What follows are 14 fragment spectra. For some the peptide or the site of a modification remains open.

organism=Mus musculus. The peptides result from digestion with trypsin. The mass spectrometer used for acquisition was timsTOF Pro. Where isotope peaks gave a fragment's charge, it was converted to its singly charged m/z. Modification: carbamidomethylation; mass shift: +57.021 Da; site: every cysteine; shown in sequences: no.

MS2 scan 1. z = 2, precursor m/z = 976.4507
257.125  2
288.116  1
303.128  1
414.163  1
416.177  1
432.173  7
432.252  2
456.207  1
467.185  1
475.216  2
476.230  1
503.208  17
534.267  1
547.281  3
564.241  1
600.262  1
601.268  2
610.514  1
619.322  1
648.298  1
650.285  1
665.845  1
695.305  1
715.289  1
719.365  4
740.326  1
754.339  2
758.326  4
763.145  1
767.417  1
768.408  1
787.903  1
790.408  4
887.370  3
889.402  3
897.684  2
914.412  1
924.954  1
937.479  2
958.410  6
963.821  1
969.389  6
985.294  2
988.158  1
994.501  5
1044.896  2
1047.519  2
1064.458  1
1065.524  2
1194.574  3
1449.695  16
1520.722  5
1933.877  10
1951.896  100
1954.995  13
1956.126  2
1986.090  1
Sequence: SSQEAPSAEAGFATADLSGR - 99%
Formula: C80H126N24O33; Species: Mus musculus; Residues whose order the peaks leave open: S1-Q3, S7-A8, T14-A15, L17-R20
Identified fragments: 288.116 = internal-SAE | 303.128 = b3 | 414.163 = b4-H2O | 416.177 = internal-SQEA | 432.173 = b4 | 432.252 = y4 | 456.207 = internal-PSAEA | 475.216 = a5 | 503.208 = b5 | 547.281 = y5 | 600.262 = b6 | 719.365 = y7 | 740.326 = b8-H2O | 758.326 = b8 | 790.408 = y8 | 887.370 = b9 | 937.479 = y9 | 958.410 = b10 | 994.501 = y10 | 1047.519 = y11-H2O | 1065.524 = y11 | 1194.574 = y12 | 1449.695 = y15 | 1520.722 = y16 | 1951.896 = precursor

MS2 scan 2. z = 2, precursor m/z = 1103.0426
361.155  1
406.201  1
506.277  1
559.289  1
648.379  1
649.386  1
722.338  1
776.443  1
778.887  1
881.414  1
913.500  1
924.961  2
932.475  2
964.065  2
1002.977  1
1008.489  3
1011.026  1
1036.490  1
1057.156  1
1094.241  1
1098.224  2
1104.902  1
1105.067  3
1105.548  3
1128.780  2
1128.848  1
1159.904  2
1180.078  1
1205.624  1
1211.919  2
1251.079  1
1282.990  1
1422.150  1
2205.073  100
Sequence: TVCTVLEVECTHGAVFVAGR - 90%
Formula: C94H153N27O30S2; Species: Mus musculus; Residues whose order the peaks leave open: T1-V2, T4-T11, G13-A14, V15-R20
Identified fragments: 361.155 = b3 | 648.379 = y6 | 776.443 = y8 | 913.500 = y9 | 1002.977 = y18^2+ | 2205.073 = precursor

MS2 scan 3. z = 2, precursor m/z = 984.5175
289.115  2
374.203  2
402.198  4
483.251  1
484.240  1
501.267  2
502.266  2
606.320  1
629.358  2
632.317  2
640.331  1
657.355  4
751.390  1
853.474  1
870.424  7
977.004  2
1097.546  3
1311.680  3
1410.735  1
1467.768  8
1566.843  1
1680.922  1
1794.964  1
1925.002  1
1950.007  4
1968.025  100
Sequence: SSNLVGVTINIHTGDWVR - 90%
Formula: C86H138N26O27; Species: Mus musculus; Residues whose order the peaks leave open: S1-N3, T8-I9, N10-I11, H12-T13, G14-R18
Identified fragments: 289.115 = b3 | 374.203 = a4 | 402.198 = b4 | 483.251 = b5-H2O | 484.240 = b5-NH3 | 501.267 = b5 | 629.358 = a7 | 632.317 = y5 | 640.331 = b7-NH3 | 657.355 = b7 | 853.474 = b9-H2O | 870.424 = y7 | 1097.546 = y9 | 1311.680 = y11 | 1410.735 = y12 | 1467.768 = y13 | 1566.843 = y14 | 1968.025 = precursor

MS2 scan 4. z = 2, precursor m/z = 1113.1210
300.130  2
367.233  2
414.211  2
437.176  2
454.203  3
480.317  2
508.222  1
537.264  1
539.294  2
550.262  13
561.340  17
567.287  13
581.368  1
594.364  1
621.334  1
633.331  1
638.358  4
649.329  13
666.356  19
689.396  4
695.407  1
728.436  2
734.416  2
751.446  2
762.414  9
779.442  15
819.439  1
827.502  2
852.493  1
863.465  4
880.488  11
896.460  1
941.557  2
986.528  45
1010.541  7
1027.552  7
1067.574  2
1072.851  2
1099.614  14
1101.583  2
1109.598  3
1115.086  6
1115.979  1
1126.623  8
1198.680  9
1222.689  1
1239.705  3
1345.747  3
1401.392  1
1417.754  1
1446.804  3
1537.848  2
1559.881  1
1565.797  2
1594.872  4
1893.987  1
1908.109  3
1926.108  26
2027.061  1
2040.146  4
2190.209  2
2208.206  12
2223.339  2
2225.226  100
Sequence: ANNPGIVLTFVLPAEQPFLGK - 95%
Formula: C105H165N25O28; Species: Mus musculus; Residues whose order the peaks leave open: A1-N2, P4-G5, P13-E15, P17-K21
Identified fragments: 300.130 = b3 | 367.233 = internal-PGIV | 437.176 = b5-NH3 | 454.203 = b5 | 480.317 = internal-PGIVL | 539.294 = a6 | 550.262 = b6-NH3 | 561.340 = y5 | 567.287 = b6 | 581.368 = internal-PGIVLT | 638.358 = a7 | 649.329 = b7-NH3 | 666.356 = b7 | 689.396 = y6 | 751.446 = a8 | 762.414 = b8-NH3 | 779.442 = b8 | 852.493 = a9 | 863.465 = b9-NH3 | 880.488 = b9 | 986.528 = y9 | 1027.552 = b10 | 1099.614 = y10 | 1109.598 = b11-NH3 | 1126.623 = b11 | 1198.680 = y11 | 1222.689 = b12-NH3 | 1239.705 = b12 | 1345.747 = y12 | 1446.804 = y13 | 1559.881 = y14 | 1908.109 = y18-H2O | 1926.108 = y18 | 2040.146 = y19 | 2225.226 = precursor

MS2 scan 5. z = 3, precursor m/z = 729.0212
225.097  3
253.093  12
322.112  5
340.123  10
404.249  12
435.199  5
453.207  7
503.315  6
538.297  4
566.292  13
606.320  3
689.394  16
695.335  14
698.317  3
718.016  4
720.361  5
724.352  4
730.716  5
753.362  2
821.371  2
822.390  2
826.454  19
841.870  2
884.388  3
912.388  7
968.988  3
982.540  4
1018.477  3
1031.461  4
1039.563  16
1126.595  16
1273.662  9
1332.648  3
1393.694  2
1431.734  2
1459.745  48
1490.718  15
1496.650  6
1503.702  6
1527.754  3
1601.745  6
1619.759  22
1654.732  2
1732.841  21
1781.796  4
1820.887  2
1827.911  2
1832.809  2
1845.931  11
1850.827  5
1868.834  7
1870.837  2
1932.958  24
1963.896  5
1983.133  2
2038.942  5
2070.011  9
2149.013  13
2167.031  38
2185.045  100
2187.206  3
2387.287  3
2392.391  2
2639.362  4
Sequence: DHSLLEGCFSGGVHWVSIGK - 99%
Formula: C97H145N27O29S; Species: Mus musculus; Residues whose order the peaks leave open: G7-C8, G12-V13, I18-G19
Identified fragments: 225.097 = a2 | 253.093 = b2 | 322.112 = b3-H2O | 340.123 = b3 | 404.249 = y4 | 435.199 = b4-H2O | 453.207 = b4 | 503.315 = y5 | 538.297 = a5 | 566.292 = b5 | 689.394 = y6 | 695.335 = b6 | 826.454 = y7 | 841.870 = b15^2+ | 884.388 = a8 | 912.388 = b8 | 982.540 = y9 | 1039.563 = y10 | 1126.595 = y11 | 1273.662 = y12 | 1490.718 = y14 | 1496.650 = b14 | 1601.745 = y15-H2O | 1619.759 = y15 | 1732.841 = y16 | 1781.796 = b16 | 1827.911 = y17-H2O | 1845.931 = y17 | 1850.827 = b17-H2O | 1868.834 = b17 | 1932.958 = y18 | 1963.896 = b18-H2O | 2038.942 = b19 | 2070.011 = y19 | 2185.045 = precursor

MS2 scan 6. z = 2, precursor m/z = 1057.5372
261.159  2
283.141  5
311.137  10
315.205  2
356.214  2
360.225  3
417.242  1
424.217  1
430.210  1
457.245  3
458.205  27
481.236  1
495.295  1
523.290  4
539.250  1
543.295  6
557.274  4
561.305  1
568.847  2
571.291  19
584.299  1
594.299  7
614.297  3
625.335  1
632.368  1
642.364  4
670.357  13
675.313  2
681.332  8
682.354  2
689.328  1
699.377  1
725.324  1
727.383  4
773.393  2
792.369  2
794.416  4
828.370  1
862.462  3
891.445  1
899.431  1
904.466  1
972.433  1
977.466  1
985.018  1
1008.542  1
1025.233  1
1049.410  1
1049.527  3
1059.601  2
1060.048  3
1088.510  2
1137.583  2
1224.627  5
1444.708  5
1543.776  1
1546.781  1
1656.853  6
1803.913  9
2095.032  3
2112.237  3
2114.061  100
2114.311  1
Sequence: FYFLVGYSETLLSHFYK - 99%
Formula: C106H144N20O26; Species: Mus musculus; Residues whose order the peaks leave open: F1-Y2, T10-L11, F15-K17
Identified fragments: 261.159 = internal-FL | 283.141 = a2 | 311.137 = b2 | 360.225 = internal-FLV | 430.210 = a3 | 457.245 = y3 | 458.205 = b3 | 523.290 = internal-YFLV | 543.295 = a4 | 571.291 = b4 | 594.299 = y4 | 642.364 = a5 | 670.357 = b5 | 681.332 = y5 | 727.383 = b6 | 794.416 = y6 | 977.466 = b8 | 1008.542 = y8 | 1088.510 = b9-H2O | 1137.583 = y9 | 1224.627 = y10 | 1444.708 = y12 | 1543.776 = y13 | 1656.853 = y14 | 1803.913 = y15 | 2114.061 = precursor

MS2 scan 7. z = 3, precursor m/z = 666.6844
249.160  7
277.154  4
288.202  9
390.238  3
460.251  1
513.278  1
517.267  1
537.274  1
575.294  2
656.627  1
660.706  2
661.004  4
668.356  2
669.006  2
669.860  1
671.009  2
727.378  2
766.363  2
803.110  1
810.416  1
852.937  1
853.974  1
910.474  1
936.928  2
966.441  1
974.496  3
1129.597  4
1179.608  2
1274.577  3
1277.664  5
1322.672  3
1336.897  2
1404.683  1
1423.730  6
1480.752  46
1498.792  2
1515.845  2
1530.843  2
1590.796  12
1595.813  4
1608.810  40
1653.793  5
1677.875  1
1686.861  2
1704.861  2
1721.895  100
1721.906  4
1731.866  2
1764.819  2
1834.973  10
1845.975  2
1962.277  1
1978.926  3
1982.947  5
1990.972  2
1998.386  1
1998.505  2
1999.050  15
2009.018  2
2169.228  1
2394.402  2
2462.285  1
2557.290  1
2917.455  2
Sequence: YILQGFFRPSETVGDLR - 99%
Formula: C92H140N24O26; Species: Mus musculus; Residues whose order the peaks leave open: P9-V13, L16-R17
Identified fragments: 249.160 = a2 | 277.154 = b2 | 288.202 = y2 | 390.238 = b3 | 460.251 = y4 | 513.278 = b8^2+ | 661.004 = precursor-NH3^3+ | 852.937 = y15-NH3^2+ | 1129.597 = y10 | 1423.730 = y12 | 1480.752 = y13 | 1590.796 = y14-H2O | 1595.813 = b14 | 1608.810 = y14 | 1704.861 = y15-NH3 | 1721.895 = y15 | 1834.973 = y16

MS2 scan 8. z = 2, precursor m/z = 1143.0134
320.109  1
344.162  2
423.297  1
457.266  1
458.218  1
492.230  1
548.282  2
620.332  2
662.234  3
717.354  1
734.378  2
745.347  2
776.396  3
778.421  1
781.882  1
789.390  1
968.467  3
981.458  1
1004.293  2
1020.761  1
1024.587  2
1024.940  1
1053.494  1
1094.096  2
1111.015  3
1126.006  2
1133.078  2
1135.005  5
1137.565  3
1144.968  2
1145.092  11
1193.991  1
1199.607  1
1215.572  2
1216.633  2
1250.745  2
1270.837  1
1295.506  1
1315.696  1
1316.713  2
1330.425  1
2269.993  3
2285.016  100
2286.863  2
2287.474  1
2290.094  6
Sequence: NGM(+15.99)VEDWDSFQAILDHTYK - 60%; alternatively something else - 40%
Identified fragments: 548.282 = y4 | 662.234 = b6 | 776.396 = y6 | 1111.015 = precursor-CH4SO^2+ | 2285.016 = precursor

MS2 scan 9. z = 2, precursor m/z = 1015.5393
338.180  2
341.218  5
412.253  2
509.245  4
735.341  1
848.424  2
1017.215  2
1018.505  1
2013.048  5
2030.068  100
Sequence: SHLGNPELSFYLFIAPPK - 90%
Formula: C98H144N22O25; Species: Mus musculus; Residues whose order the peaks leave open: S1-L3, G4-N5, P6-E7, S9-I14, P16-K18
Identified fragments: 338.180 = b3 | 341.218 = y3 | 412.253 = y4 | 509.245 = b5 | 735.341 = b7 | 848.424 = b8 | 2030.068 = precursor

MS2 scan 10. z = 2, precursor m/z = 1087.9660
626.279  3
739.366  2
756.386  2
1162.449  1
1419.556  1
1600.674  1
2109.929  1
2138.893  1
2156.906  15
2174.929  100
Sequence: QEASNLLQESNCSQYM(+15.99)EK - 60%; alternatively something else - 40%
Identified fragments: 626.279 = b6-NH3 | 739.366 = b7-NH3 | 756.386 = b7 | 1162.449 = y9 | 1419.556 = y11 | 2174.929 = precursor

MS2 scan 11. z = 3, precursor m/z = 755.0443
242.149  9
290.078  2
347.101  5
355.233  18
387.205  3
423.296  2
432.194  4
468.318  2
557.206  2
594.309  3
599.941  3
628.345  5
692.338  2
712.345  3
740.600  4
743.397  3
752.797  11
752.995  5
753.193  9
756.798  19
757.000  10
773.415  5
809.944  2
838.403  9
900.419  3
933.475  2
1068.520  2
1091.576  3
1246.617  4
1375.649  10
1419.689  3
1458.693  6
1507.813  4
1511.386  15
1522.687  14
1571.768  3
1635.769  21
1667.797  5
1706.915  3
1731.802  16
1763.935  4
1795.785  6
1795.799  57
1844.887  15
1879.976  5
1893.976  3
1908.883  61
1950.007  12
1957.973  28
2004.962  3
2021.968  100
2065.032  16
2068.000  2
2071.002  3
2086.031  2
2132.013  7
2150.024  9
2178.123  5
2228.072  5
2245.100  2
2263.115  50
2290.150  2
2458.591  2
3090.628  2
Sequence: IQLLCLM(+15.99)EM(+15.99)TFTRPANHR - 99%
Formula: C96H159N29O28S3; Species: Mus musculus; Residues whose order the peaks leave open: M9-R13, P14-R18
Identified fragments: 242.149 = b2 | 355.233 = b3 | 387.205 = internal-LLC | 468.318 = b4 | 594.309 = y5 | 628.345 = b5 | 1246.617 = y10 | 1375.649 = y11 | 1458.693 = y12-CH4SO | 1522.687 = y12 | 1571.768 = y13-CH4SO | 1635.769 = y13 | 1731.802 = y14-CH4SO | 1795.799 = y14 | 1844.887 = y15-CH4SO | 1908.883 = y15 | 1957.973 = y16-CH4SO | 2021.968 = y16 | 2071.002 = b17-H2O | 2086.031 = y17-CH4SO | 2132.013 = y17-H2O | 2150.024 = y17 | 2263.115 = precursor

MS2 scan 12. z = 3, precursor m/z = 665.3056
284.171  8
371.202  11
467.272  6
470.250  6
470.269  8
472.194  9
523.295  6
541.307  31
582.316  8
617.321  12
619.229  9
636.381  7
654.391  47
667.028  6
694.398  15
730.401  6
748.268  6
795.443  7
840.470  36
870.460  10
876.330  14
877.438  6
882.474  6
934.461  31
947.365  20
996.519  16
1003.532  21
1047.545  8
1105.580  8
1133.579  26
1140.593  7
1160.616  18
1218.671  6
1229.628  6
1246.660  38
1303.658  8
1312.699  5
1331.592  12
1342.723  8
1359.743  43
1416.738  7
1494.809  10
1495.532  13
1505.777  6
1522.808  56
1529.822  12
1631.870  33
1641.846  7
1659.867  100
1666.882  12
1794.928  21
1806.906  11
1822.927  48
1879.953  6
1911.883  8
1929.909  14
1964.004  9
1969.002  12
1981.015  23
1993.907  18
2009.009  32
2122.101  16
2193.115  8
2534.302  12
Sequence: HGYNM(+15.99)EQALGM(+15.99)LFWHK - 99%
Formula: C90H128N24O24S2; Species: Mus musculus; Residues whose order the peaks leave open: H1-N4, H15-K16
Identified fragments: 284.171 = y2 | 470.250 = y3 | 472.194 = b4 | 617.321 = y4 | 619.229 = b5 | 730.401 = y5 | 748.268 = b6 | 870.460 = y7-CH4SO | 876.330 = b7 | 877.438 = y6 | 934.461 = y7 | 947.365 = b8 | 1047.545 = y8 | 1993.907 = precursor

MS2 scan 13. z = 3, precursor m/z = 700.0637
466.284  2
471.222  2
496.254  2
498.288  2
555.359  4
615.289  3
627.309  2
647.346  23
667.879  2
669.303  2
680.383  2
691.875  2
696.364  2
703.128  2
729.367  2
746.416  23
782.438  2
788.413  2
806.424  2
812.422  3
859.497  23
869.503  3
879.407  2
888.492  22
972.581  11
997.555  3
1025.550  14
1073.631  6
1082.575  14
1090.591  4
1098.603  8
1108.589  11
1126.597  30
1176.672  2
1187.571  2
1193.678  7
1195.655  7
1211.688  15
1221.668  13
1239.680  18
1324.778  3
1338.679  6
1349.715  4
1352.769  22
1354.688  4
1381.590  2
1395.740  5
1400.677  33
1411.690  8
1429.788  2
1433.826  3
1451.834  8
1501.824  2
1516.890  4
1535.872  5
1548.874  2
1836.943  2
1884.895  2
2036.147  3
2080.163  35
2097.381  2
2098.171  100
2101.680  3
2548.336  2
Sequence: RLSVVFGEHTLLVTVSGQR - 90%
Formula: C93H156N28O27; Species: Mus musculus; Residues whose order the peaks leave open: R1-V5, F6-E8, T14-R19
Identified fragments: 555.359 = b5 | 647.346 = y6 | 667.879 = b12-H2O^2+ | 746.416 = y7 | 859.497 = y8 | 888.492 = b8 | 972.581 = y9 | 997.555 = a9 | 1025.550 = b9 | 1073.631 = y10 | 1098.603 = a10 | 1108.589 = b10-H2O | 1126.597 = b10 | 1211.688 = a11 | 1221.668 = b11-H2O | 1239.680 = b11 | 1324.778 = a12 | 1352.769 = b12 | 1433.826 = b13-H2O | 1451.834 = b13 | 2098.171 = precursor

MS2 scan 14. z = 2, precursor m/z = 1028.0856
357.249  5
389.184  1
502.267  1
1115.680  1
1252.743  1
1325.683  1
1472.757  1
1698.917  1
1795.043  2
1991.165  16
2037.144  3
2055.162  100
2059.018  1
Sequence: LM(+15.99)QITSLHSLNAFLLPIK - 90%
Formula: C95H159N23O25S; Species: Mus musculus; Residues whose order the peaks leave open: L1-M2, T5-L7, S9-A12, P16-K18
Identified fragments: 357.249 = y3 | 389.184 = b3 | 502.267 = b4 | 1115.680 = y10 | 1252.743 = y11 | 1325.683 = b12 | 1472.757 = b13 | 1698.917 = b15 | 1795.043 = y16 | 2055.162 = precursor